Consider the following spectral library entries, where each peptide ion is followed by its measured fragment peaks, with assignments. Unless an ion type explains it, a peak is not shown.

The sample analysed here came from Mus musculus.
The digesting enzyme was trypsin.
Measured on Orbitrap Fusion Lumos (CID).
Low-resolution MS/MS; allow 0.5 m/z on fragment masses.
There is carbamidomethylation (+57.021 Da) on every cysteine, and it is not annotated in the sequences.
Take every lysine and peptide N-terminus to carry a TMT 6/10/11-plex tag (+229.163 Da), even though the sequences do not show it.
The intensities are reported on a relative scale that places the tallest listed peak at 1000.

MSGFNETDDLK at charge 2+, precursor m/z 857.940
333.1 → 49 a1
361.2 → 96 b1
376.2 → 113 y1
448.2 → 63 b2
489.3 → 759 y2
490.3 → 30 y2 13C
604.3 → 432 y3
624.3 → 73 a4
652.2 → 94 b4
719.4 → 60 y4
766.3 → 121 b5
820.3 → 185 y5
849.1 → 530 prec-H2O++
867.4 → 29 a6
895.3 → 177 b6
931.5 → 41 y6-H2O
949.5 → 44 y6
996.4 → 54 b7
1063.5 → 105 y7
1111.5 → 510 b8
1112.5 → 42 b8 13C
1209.4 → 31 b9-NH3
1226.6 → 1000 b9
1267.7 → 115 y9
1268.6 → 29 y9 13C
1339.6 → 145 b10
1354.6 → 181 y10
Confidence: 99%